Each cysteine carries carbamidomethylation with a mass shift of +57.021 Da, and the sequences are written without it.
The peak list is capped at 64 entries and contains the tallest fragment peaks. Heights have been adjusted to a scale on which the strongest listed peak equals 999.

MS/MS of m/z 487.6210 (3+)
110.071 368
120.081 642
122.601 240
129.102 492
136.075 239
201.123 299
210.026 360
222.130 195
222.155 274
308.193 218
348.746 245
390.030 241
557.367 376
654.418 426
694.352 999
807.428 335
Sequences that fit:
  DLRPPDIPPISLK (prob. 90%)
PTMs: none; Molecular formula: C67H113N17O19; Calculated monoisotopic mass: 1459.8399 Da; Error: +0.9 ppm; Bond coverage: 3 of 12; Organism: Leishmania tarentolae
Explained peaks: y1-H2O = 129.102, a2 = 201.123, y5 = 557.367, y6 = 654.418, b6 = 694.352, b7 = 807.428

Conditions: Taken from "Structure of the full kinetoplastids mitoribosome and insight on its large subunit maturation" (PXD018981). Species listed for the study: Leishmania tarentolae and Trypanosoma cruzi cruzi. Digestion was done with trypsin. Data were collected on Q Exactive.